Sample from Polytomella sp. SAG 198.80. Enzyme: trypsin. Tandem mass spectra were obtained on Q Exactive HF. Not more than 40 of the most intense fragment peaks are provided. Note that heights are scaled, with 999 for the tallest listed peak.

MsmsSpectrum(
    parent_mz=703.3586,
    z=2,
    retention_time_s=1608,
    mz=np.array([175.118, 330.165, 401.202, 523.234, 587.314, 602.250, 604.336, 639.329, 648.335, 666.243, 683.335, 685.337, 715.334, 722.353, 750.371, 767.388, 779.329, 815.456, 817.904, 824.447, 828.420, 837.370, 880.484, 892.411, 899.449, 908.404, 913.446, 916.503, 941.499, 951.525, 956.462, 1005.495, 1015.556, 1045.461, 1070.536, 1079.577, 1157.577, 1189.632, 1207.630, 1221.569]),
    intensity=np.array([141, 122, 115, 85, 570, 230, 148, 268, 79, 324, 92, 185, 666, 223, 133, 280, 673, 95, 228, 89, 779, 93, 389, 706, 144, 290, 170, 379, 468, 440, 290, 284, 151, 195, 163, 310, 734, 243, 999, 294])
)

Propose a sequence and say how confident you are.
LASELLLNDM[+15.9949]DR
Reliability: probable, 90%

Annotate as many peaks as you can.
y_1 175.12, internal SEL 330.17, b_4 401.20, y_5-CH4SO 602.25, y_5 666.24, y_6-CH4SO 715.33, y_6 779.33, y_7-CH4SO 828.42, y_7 892.41, y_8-CH4SO 941.50, y_8 1005.50, y_9-CH4SO 1070.54, y_10-CH4SO 1157.58, y_10 1221.57

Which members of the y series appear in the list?
y1, y5, y6, y7, y8 and y10.

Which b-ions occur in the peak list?
b4.